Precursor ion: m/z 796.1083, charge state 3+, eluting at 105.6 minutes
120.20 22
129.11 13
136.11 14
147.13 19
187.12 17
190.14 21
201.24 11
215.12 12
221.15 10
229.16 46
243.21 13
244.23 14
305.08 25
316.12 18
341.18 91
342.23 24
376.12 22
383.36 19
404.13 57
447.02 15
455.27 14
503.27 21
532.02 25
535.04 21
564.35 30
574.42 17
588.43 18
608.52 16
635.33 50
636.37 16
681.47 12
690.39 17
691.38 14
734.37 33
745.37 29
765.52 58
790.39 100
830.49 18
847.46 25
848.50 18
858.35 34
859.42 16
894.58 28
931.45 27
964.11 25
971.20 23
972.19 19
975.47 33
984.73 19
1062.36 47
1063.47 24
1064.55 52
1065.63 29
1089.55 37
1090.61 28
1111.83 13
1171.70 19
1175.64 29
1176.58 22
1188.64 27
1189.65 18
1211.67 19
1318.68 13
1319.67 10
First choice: SDLYGRLQELFGLEPTIIPPK, near certain
PTMs: none
Molecular formula: C111H176N26O32
Monoisotopic mass: 2385.2944 Da
Mass error: +3.6 ppm
Backbone bonds with an ion: 10 of 20
From protein: Bridge-like lipid transfer protein family member 1 (Bltp1, A2AAE1)
Protein positions: 142-162
Protein's organism: Mus musculus
Observed mass: 2385.303 Da
Matched peaks:
ion	m/z
precursor-H2O^3	790.39
y3	341.18
y7	765.52
y10	1064.55
b10	1175.64
y10 M+1	1065.63
y8	894.58
b9^2	532.02
b10 M+1	1176.58
imm. F	120.20
y11	1211.67
y7^2	383.36
y1	147.13
b3	316.12
b10^2	588.43
b12^2	690.39
y2	244.23
imm. Y	136.11
b20-H2O^2	1111.83
y1-H2O	129.11
b12-H2O^2	681.47

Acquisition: Material from Mus musculus was analysed. The study maps proteins that bind the glutamate receptor delta-1 (GluD1) at developing synapses, to explain how it organises inhibitory synapses. GluD1 was immunoprecipitated from synaptic membrane fractions of postnatal day 15 mouse brains in three independent replicates, each compared with a control pull-down using total rabbit IgG. Digested with trypsin. Fragmentation was carried out by HCD, with Orbitrap Fusion Lumos as the instrument. Expect fragment mass errors of up to 0.5 m/z.